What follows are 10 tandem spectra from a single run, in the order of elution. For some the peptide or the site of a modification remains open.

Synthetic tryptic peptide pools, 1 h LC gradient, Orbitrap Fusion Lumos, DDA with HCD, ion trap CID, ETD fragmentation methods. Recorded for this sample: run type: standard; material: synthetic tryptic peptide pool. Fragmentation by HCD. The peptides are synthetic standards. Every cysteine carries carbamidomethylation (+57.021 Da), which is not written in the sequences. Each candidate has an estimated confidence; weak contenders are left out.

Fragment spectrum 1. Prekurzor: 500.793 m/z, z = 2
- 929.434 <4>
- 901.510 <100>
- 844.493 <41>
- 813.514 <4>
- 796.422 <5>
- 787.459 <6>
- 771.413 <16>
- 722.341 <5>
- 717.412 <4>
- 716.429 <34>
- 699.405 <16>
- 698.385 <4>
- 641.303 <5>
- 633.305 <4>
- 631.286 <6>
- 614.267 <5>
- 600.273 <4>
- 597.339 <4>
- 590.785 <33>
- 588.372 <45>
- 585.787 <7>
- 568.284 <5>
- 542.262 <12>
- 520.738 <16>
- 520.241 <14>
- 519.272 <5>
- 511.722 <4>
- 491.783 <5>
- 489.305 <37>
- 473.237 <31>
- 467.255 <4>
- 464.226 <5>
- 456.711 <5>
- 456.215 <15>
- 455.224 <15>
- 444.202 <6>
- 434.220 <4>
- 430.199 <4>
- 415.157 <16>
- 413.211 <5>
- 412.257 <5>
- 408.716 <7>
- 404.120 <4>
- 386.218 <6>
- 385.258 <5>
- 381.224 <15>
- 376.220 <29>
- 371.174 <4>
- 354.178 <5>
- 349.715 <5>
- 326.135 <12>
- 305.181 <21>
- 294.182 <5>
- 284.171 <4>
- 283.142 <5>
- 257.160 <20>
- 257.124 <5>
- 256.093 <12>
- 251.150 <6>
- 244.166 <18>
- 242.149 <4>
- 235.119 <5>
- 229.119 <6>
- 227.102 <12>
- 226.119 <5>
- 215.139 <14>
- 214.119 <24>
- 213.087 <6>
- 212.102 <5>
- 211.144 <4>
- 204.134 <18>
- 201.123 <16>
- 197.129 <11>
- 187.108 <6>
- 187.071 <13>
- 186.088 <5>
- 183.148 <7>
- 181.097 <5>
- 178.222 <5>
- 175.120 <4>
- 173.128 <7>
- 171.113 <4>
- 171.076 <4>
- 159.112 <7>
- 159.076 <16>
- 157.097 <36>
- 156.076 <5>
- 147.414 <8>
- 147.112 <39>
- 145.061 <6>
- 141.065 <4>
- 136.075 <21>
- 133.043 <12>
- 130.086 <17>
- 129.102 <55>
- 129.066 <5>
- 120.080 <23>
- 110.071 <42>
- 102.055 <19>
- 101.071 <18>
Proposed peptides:
* VGGAQVLATGK | 99%
Calculated monoisotopic mass: 999.5713 Da
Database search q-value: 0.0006
Specificity: one end was not made by the enzyme
Assignments:
mz,ion
101.071,Q immonium
129.066,int. GA
129.102,a2+
130.086,y1-NH3+
141.065,int. TG-H2O
147.112,y1+
157.097,b2+
159.076,int. TG
186.088,int. GGA
187.108,y2-NH3+
204.134,y2+
214.119,b3+
257.124,int. GAQ
305.181,y3+
349.715,y7-H2O++
376.220,y4+
412.257,int. AQVL
413.211,b5+
489.305,y5+
491.783,p-H2O++
588.372,y6+
699.405,y7-NH3+
716.429,y7+
787.459,y8+
844.493,y9+
901.510,y10+

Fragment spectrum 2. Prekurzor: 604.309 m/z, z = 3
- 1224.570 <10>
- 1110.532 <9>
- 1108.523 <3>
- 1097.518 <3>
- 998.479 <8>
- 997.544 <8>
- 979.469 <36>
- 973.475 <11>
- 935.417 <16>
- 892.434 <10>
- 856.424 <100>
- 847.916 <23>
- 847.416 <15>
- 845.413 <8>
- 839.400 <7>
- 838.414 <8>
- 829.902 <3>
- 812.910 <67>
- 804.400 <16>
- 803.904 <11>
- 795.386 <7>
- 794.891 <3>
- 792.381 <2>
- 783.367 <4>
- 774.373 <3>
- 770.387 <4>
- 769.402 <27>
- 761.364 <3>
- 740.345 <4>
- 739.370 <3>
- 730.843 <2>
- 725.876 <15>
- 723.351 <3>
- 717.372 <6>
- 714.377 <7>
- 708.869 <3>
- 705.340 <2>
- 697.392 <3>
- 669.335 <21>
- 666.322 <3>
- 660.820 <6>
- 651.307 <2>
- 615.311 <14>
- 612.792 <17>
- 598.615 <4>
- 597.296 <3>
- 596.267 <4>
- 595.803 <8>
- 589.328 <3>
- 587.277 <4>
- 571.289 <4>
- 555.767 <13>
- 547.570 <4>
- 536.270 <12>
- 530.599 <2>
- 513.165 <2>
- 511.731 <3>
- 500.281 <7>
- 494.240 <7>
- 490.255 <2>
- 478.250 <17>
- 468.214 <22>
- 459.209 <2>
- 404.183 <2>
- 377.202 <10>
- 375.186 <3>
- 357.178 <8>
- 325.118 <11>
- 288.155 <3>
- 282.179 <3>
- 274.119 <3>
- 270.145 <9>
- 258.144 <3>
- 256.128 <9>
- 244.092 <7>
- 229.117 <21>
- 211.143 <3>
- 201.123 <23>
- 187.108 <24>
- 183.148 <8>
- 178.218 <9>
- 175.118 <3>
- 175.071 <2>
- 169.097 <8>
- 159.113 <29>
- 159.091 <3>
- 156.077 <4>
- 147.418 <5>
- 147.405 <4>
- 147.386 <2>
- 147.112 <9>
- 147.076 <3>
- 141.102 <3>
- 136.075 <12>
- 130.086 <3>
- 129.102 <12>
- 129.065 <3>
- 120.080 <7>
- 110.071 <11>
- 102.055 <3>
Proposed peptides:
* VSSSLINHQMVHTTEK | 99%
Calculated monoisotopic mass: 1809.9043 Da
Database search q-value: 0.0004
Assignments:
mz,ion
102.055,E immonium
110.071,H immonium
129.102,y1-H2O+
130.086,y1-NH3+
147.076,int. SS-CO
147.112,y1+
159.113,a2+
169.097,b2-H2O+
175.071,int. SS
187.108,b2+
201.123,int. SL
256.128,b3-H2O+
258.144,y2-H2O+
270.145,int. SSL-H2O
288.155,int. SSL
375.186,int. SSSL
377.202,y3+
478.250,y4+
555.767,y9++
571.289,y15+++
597.296,y5-H2O+
612.792,y10++
615.311,y5+
660.820,y11-NH3++
669.335,y11++
714.377,y6+
717.372,y12-NH3++
725.876,y12++
803.904,y14-H2O++
804.400,y14-NH3++
812.910,y14++
845.413,y7+
847.416,y15-H2O++
847.916,y15-NH3++
856.424,y15++
973.475,y8+
1110.532,y9+
1224.570,y10+

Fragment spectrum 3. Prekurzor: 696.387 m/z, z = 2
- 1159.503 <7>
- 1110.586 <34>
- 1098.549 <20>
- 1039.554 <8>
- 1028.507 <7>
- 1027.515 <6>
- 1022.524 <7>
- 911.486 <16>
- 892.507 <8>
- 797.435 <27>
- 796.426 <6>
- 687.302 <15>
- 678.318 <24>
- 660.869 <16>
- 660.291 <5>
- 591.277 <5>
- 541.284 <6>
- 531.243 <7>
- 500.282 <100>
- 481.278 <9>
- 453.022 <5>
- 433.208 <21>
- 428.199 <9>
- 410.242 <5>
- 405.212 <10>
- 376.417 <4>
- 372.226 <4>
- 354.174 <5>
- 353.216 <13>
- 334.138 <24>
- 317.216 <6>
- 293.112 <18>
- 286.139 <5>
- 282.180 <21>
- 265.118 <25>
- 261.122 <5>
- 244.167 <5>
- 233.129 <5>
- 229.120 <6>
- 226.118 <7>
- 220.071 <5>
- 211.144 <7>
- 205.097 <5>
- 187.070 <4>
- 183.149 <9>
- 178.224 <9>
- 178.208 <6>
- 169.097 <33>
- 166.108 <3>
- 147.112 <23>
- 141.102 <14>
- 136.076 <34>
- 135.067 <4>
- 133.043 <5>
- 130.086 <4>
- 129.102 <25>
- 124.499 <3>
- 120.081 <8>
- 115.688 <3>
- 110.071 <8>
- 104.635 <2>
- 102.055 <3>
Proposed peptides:
* APIAQNTPVPGQAK | 99%
Calculated monoisotopic mass: 1390.7569 Da
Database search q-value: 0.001
Specificity: one end was not made by the enzyme
Assignments:
mz,ion
129.102,y1-H2O+
130.086,y1-NH3+
141.102,a2+
147.112,y1+
169.097,b2+
183.149,int. PI-CO
211.144,int. PI
282.180,b3+
353.216,b4+
354.174,int. PGQA
410.242,int. PIAQ
481.278,b5+
500.282,y5+
660.869,y13++
797.435,y8+
892.507,b9+
911.486,y9+
1022.524,y10-NH3+
1039.554,y10+
1110.586,y11+

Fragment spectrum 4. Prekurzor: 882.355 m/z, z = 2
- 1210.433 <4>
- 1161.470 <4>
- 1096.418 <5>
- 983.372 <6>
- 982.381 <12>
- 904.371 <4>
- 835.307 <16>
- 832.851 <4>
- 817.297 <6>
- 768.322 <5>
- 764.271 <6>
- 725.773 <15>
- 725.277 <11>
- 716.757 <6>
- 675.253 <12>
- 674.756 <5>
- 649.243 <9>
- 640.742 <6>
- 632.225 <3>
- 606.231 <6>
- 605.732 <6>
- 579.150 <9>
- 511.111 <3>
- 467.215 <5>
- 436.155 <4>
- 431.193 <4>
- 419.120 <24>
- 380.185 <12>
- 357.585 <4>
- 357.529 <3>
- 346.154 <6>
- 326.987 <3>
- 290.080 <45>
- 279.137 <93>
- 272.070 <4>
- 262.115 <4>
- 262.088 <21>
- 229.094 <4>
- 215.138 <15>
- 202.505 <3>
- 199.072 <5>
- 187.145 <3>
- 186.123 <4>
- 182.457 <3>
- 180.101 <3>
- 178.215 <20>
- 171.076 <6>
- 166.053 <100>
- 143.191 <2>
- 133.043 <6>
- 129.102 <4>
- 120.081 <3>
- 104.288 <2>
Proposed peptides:
* CEECGKAFNNSSTLM(ox) | 99%
Calculated monoisotopic mass: 1762.6961 Da
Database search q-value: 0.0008
Specificity: one end was not made by the enzyme
Assignments:
mz,ion
120.081,F immonium
133.043,a1+
166.053,y1+
186.123,int. GK
215.138,y2-CH4SO+
229.094,int. NN
262.088,a2+
262.115,int. FN
272.070,b2-H2O+
279.137,y2+
290.080,b2+
346.154,int. CGK
380.185,y3+
419.120,b3+
467.215,y4+
579.150,b4+
605.732,b10++
606.231,b10++ isotope
640.742,b11-NH3++
649.243,b11++
764.271,b6+
817.297,b7-H2O+
835.307,b7+
982.381,b8+
983.372,b8+ isotope
1096.418,b9+

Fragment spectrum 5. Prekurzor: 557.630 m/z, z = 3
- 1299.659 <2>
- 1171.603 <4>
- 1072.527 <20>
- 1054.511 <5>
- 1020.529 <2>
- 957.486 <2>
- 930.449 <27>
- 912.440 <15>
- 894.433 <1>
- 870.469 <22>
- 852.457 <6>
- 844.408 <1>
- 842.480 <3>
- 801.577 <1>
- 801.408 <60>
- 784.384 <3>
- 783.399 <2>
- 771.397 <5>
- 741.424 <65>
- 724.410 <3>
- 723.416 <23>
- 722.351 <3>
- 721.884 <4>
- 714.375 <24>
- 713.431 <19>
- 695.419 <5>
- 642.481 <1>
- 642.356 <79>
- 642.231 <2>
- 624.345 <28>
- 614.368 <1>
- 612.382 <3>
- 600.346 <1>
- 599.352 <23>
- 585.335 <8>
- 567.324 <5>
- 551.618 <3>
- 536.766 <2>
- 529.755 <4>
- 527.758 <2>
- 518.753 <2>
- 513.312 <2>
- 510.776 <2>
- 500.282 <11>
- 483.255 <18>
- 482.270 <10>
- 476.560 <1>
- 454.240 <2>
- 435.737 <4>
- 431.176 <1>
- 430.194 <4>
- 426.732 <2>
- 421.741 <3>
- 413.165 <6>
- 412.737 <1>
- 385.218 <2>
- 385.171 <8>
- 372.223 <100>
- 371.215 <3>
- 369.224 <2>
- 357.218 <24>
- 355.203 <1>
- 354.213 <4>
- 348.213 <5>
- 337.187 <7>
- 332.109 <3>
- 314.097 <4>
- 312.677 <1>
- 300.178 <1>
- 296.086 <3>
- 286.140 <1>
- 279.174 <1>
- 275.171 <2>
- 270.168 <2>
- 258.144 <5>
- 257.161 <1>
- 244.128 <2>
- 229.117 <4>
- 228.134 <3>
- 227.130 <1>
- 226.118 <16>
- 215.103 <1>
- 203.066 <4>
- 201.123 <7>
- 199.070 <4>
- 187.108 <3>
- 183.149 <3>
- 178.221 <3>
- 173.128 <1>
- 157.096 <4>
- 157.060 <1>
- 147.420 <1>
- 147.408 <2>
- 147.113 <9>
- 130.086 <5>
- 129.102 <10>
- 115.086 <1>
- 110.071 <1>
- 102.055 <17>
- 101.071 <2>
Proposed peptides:
* EVRSLGVESDVQPQK | 99%
Calculated monoisotopic mass: 1669.8635 Da
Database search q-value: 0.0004
Specificity: one end was not made by the enzyme
Assignments:
mz,ion
101.071,Q immonium
102.055,a1+
129.102,y1-H2O+
130.086,y1-NH3+
147.113,y1+
157.096,int. GV
187.108,int. DV-CO
201.123,a2+
203.066,int. SD
215.103,int. DV
226.118,int. QP
228.134,int. VQ
229.117,b2+
257.161,y2-H2O+
258.144,y2-NH3+
275.171,y2+
286.140,int. GVE
300.178,y5++
312.677,b6-H2O++
314.097,int. ESD-H2O
332.109,int. ESD
354.213,y3-H2O+
357.218,int. RSL
371.215,b7++
372.223,y3+
385.218,b3+
426.732,b8-H2O++
430.194,int. SDVQ
431.176,int. VESD
435.737,b8++
454.240,b4-H2O+
482.270,y4-H2O+
483.255,y4-NH3+
500.282,y4+
527.758,b10-H2O++
536.766,b10++
551.618,p-H2O+++
567.324,b5-H2O+
585.335,b5+
599.352,y5+
600.346,y5+ isotope
614.368,a6+
624.345,b6-H2O+
642.356,b6+
713.431,a7+
714.375,y6+
721.884,y13++
723.416,b7-H2O+
724.410,b7-H2O+ isotope
741.424,b7+
783.399,y7-H2O+
784.384,y7-NH3+
801.408,y7+
842.480,a8+
852.457,b8-H2O+
870.469,b8+
912.440,y8-H2O+
930.449,y8+
1054.511,b10-H2O+
1072.527,b10+
1171.603,b11+
1299.659,b12+

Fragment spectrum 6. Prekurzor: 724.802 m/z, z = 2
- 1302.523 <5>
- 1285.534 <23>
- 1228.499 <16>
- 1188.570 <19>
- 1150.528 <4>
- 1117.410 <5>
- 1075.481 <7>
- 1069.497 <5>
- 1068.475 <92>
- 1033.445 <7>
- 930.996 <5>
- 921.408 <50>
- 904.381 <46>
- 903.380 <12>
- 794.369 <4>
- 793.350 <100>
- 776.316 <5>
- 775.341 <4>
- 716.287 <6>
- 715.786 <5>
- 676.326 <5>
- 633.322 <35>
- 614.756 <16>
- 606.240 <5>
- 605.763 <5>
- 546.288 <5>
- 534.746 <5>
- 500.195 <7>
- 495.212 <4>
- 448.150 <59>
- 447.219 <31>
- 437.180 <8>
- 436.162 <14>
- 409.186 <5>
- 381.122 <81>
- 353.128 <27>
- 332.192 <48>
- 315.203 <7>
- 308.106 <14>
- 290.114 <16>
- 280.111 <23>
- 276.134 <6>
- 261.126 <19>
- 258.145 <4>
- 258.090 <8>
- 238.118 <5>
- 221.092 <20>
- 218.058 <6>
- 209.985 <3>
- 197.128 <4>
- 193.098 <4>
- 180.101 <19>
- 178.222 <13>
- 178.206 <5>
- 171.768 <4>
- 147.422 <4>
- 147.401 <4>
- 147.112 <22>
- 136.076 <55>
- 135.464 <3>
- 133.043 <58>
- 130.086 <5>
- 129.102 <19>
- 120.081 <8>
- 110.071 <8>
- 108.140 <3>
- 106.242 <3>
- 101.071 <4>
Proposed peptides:
* YGCFQCSVDGQK | 99%
Calculated monoisotopic mass: 1447.5860 Da
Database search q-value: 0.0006
Specificity: one end was not made by the enzyme
Assignments:
mz,ion
101.071,Q immonium
120.081,F immonium
129.102,y1-H2O+
130.086,y1-NH3+
133.043,C(cam) immonium
136.076,Y immonium
147.112,y1+
193.098,a2+
218.058,int. GC
221.092,b2+
258.145,y2-NH3+
276.134,int. FQ
280.111,int. CF-CO
308.106,int. CF
332.192,y3+
353.128,a3+
381.122,b3+
436.162,int. CFQ
447.219,y4+
534.746,y9++
546.288,y5+
606.240,y10-NH3++
614.756,y10++
633.322,y6+
716.287,p-NH3++
775.341,y7-H2O+
776.316,y7-NH3+
793.350,y7+
904.381,y8-NH3+
921.408,y8+
1068.475,y9+
1117.410,b9+
1228.499,y10+
1285.534,y11+

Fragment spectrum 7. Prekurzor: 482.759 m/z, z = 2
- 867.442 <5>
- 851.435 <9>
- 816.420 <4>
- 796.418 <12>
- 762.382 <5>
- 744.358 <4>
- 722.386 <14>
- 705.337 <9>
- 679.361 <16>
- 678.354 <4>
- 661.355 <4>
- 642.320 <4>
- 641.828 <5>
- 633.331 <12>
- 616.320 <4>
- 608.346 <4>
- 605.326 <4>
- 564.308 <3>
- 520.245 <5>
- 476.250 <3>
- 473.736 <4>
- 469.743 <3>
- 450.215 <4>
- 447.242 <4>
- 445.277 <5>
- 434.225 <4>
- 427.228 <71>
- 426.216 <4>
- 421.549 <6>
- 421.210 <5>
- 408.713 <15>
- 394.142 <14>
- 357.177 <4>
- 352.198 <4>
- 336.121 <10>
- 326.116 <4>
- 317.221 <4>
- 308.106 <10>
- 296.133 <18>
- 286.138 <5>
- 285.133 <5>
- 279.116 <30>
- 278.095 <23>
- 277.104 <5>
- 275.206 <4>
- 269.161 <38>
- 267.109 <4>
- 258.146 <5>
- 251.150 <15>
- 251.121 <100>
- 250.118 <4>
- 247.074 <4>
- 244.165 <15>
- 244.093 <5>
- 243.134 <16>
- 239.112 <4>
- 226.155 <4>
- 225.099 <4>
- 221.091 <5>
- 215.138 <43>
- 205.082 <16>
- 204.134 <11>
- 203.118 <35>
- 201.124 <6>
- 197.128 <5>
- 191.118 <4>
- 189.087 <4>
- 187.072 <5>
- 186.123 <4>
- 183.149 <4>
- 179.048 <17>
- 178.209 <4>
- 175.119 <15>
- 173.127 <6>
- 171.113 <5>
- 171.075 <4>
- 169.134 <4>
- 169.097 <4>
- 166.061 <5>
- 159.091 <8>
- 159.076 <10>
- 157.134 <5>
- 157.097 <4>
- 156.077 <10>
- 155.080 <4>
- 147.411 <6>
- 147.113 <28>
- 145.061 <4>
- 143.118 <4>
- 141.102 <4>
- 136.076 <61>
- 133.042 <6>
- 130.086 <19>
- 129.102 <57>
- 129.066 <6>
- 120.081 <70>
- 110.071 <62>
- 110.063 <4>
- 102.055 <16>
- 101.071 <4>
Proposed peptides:
* LENYKNLA | 85%
* none of these | 15%
Calculated monoisotopic mass: 963.5025 Da
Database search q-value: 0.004
Specificity: one end was not made by the enzyme
Assignments:
mz,ion
102.055,E immonium
136.076,Y immonium
215.138,a2+
243.134,b2+
357.177,b3+
426.216,y7++
445.277,y4+
520.245,b4+
608.346,y5+
722.386,y6+
744.358,b6-H2O+
762.382,b6+
851.435,y7+

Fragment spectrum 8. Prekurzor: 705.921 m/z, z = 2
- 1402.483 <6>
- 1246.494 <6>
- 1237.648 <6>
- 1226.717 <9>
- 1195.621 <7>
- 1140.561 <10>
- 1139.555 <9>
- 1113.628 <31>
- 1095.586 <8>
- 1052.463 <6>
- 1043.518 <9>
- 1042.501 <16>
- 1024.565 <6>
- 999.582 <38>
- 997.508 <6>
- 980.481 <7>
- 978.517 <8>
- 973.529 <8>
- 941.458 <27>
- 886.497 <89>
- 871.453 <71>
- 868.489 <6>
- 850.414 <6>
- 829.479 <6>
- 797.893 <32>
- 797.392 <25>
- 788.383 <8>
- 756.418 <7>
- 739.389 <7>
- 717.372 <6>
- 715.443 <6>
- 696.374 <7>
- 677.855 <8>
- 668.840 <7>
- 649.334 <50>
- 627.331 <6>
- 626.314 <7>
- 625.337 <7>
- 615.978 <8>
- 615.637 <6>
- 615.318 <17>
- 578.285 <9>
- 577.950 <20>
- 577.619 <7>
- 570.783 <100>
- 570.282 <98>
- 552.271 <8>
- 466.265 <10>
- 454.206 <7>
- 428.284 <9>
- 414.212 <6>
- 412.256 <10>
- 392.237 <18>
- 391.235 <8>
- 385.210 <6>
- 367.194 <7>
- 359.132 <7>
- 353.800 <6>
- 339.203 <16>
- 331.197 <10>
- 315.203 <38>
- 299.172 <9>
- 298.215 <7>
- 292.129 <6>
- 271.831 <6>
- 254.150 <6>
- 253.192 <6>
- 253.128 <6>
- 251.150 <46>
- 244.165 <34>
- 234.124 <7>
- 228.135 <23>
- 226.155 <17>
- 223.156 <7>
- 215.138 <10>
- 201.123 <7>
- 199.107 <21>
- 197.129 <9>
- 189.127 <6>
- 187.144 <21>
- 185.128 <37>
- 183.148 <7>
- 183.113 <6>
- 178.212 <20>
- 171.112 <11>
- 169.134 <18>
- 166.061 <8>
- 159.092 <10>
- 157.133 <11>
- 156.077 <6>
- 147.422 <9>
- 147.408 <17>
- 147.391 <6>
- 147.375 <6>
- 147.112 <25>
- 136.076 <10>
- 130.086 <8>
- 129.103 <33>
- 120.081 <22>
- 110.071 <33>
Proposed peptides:
* AIINLGNSTVIAPK | 50%
* ALINLGNSTVIAPK | 50%
Assignments (top candidate):
mz,ion
129.103,y1-H2O+
130.086,y1-NH3+
147.112,y1+
157.133,a2+
185.128,b2+
226.155,y2-H2O+
244.165,y2+
298.215,b3+
315.203,y3+
412.256,b4+
428.284,y4+
715.443,y7+
829.479,y8+
868.489,y9-H2O+
886.497,y9+
999.582,y10+
1113.628,y11+
1226.717,y12+

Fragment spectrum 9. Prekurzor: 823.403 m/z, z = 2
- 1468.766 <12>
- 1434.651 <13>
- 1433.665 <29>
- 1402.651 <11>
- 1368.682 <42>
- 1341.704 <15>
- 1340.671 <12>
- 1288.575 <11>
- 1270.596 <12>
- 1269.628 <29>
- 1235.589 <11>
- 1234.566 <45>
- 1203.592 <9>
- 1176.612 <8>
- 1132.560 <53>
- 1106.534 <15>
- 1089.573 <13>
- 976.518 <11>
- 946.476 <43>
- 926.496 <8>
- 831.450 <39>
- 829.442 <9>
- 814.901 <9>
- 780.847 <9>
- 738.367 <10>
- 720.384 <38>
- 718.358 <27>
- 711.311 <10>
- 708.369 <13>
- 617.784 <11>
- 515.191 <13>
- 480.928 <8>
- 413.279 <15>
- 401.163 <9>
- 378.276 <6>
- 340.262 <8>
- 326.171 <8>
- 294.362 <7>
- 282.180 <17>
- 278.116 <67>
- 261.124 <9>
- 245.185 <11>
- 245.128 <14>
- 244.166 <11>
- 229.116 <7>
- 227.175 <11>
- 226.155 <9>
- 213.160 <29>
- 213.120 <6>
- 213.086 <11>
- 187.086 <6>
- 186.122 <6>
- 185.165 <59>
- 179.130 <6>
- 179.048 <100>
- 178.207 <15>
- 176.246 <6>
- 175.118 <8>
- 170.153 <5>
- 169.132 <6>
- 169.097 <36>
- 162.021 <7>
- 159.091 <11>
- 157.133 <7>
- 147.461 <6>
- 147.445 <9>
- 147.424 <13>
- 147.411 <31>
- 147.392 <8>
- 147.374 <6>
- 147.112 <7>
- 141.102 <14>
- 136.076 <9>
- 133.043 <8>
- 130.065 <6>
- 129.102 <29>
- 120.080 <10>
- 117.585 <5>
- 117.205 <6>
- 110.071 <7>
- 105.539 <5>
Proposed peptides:
* VLDDAWDLRGAGVVC | 99%
Calculated monoisotopic mass: 1644.7930 Da
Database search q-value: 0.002
Specificity: one end was not made by the enzyme
Assignments:
mz,ion
133.043,C(cam) immonium
159.091,W immonium
179.048,y1+
185.165,a2+
213.160,b2+
229.116,int. LD
278.116,y2+
718.358,y7+
814.901,p-NH3++
831.450,y8+
946.476,y9+
1132.560,y10+
1203.592,y11+
1269.628,b12+
1368.682,b13+
1433.665,y13+
1434.651,y13+ isotope

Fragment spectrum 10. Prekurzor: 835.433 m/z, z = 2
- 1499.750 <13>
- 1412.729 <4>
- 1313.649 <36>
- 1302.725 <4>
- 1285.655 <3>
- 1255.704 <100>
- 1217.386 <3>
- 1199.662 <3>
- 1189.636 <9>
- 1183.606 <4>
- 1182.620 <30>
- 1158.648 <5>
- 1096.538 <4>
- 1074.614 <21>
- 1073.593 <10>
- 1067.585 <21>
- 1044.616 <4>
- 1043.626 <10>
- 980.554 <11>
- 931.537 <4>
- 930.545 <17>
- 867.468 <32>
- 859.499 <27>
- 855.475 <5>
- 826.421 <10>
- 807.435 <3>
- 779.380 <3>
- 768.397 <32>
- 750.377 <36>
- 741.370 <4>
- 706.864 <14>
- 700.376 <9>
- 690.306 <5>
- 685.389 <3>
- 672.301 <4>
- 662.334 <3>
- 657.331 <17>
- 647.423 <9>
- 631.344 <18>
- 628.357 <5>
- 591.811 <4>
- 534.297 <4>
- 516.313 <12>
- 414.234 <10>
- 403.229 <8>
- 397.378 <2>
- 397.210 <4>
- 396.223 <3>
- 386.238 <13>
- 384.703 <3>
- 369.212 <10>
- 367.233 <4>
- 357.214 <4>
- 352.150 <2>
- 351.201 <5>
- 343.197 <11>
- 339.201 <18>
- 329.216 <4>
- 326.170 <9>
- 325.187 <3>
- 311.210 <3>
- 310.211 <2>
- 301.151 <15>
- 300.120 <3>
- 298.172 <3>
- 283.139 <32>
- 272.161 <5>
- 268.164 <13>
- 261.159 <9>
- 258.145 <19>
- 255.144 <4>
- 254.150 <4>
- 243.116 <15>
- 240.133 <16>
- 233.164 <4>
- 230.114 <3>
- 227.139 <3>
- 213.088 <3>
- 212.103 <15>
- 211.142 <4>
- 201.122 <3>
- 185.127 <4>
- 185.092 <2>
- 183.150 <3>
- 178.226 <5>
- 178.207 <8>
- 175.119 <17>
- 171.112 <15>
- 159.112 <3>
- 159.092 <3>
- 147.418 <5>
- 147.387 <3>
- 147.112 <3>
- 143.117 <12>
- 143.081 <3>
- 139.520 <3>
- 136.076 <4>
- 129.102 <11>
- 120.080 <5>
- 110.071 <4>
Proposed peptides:
* AVSVMDSLVHDILDR | 99%
Calculated monoisotopic mass: 1668.8505 Da
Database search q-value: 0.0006
Specificity: one end was not made by the enzyme
Assignments:
mz,ion
110.071,H immonium
143.117,a2+
171.112,b2+
175.119,y1+
201.122,int. SL
240.133,b3-H2O+
258.145,b3+
329.216,a4+
339.201,b4-H2O+
357.214,b4+
403.229,y3+
516.313,y4+
534.297,y9++
591.811,y10++
631.344,y5+
657.331,y11++
672.301,b7-H2O+
690.306,b7+
706.864,y12++
741.370,y13-H2O++
750.377,y13++
768.397,y6+
826.421,p-H2O++
867.468,y7+
980.554,y8+
1067.585,y9+
1182.620,y10+
1183.606,y10+ isotope
1313.649,y11+
1412.729,y12+
1499.750,y13+